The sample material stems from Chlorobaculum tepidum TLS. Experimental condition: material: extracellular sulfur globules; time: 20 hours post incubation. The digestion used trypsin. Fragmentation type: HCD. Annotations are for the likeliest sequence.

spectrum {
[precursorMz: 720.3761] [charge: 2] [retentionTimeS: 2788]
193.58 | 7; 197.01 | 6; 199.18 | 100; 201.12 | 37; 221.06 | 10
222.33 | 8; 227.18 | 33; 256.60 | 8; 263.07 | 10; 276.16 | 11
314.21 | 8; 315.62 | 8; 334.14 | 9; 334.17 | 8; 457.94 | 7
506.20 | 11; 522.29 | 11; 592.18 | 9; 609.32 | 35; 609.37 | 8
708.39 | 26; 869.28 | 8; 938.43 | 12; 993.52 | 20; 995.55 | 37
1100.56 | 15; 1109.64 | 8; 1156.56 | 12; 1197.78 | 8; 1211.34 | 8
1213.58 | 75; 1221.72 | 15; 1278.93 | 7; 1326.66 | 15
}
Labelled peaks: 276.16 y2 +EK, 522.29 y4 +FV, 609.32 y5 +S, 708.39 y6 +V, 993.52 y9 +GDI, 1156.56 y10 +M[+31.9898], 1213.58 y11 +G, 1326.66 y12 +L, 227.18 b2 +IL, 199.18 a2, 221.06 GM[+31.9898] internal, 334.14 LGM[+31.9898] internal, 334.17 VSF internal
Proposed sequence: ILGM[+31.9898]GDIVSFVEK - 0.90
Mods: dioxidation on M4 | Monoisotopic mass: 1438.7378 Da | Explained intensity: 60% | Bonds covered: 8 of 12 | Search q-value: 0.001 | Source protein: Signal recognition particle protein (ffh, Q8KD87) | Protein positions: 293-305 | Organism: Chlorobaculum tepidum | Observed mass: 1438.738 Da | Order not fixed by the main ion series: G5-I7, F10-V11, E12-K13